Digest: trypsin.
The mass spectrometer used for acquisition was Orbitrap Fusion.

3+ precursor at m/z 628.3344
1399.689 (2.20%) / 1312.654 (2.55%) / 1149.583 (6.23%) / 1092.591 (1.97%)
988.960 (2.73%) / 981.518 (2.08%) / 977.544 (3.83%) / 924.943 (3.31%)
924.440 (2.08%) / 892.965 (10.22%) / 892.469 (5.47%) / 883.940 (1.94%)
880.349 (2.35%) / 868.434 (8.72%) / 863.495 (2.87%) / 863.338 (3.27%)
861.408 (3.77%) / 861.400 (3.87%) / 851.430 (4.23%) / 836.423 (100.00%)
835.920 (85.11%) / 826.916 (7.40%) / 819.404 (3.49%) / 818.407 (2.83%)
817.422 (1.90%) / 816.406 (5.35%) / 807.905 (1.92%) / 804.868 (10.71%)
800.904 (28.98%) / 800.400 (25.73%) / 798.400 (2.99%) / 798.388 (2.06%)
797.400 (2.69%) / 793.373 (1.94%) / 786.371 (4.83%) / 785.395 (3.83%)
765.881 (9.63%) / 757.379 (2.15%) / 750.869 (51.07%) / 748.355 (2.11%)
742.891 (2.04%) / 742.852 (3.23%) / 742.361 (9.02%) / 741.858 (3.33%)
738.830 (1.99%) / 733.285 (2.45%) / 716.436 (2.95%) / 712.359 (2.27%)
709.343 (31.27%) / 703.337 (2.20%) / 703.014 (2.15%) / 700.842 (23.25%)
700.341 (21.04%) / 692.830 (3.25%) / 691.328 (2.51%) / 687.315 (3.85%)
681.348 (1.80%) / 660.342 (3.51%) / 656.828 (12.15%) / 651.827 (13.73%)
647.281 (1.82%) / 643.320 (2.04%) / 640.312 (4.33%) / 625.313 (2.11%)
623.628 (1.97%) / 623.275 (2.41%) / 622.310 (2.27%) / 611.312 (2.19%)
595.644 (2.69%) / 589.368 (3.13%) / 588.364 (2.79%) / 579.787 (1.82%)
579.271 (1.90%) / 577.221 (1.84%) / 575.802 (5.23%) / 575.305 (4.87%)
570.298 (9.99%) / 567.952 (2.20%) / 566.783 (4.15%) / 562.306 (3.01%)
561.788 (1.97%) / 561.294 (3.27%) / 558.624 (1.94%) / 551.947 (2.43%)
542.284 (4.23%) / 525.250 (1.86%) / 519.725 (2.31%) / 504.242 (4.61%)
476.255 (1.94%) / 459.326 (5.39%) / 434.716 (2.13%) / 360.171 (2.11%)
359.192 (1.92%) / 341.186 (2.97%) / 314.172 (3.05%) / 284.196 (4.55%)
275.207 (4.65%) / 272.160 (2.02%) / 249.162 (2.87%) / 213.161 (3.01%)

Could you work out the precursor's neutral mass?
Taking the proton mass 1.00728 off the m/z and then multiplying by 3 gives 1881.981 Da.

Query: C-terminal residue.
That is lysine (K).

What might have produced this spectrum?
VIAVTSYGDNFQEAIKK [99%]

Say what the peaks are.
- b2, 213.161
- int AVT, 272.160
- y2, 275.207
- b3, 284.196
- int EAI, 314.172
- int AVTS, 359.192
- y4, 459.326
- y10-NH3 2+, 566.783
- y10 2+, 575.305
- y10 2+ 13C, 575.802
- y5, 588.364
- y11 2+, 656.828
- y12-H2O 2+, 691.328
- y12 2+, 700.341
- y12 2+ 13C, 700.842
- y6, 716.436
- y13-H2O 2+, 741.858
- y13-NH3 2+, 742.361
- y13 2+, 750.869
- y14 2+, 800.400
- y14 2+ 13C, 800.904
- y15-H2O 2+, 826.916
- y15 2+, 835.920
- y15 2+ 13C, 836.423
- y7, 863.495
- y16-NH3 2+, 883.940
- y16 2+, 892.469
- y16 2+ 13C, 892.965
- y8, 977.544
- y10, 1149.583
- y11, 1312.654
- y12, 1399.689

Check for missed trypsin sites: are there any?
Number missed: 1, directly after K16.

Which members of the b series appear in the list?
b2 and b3.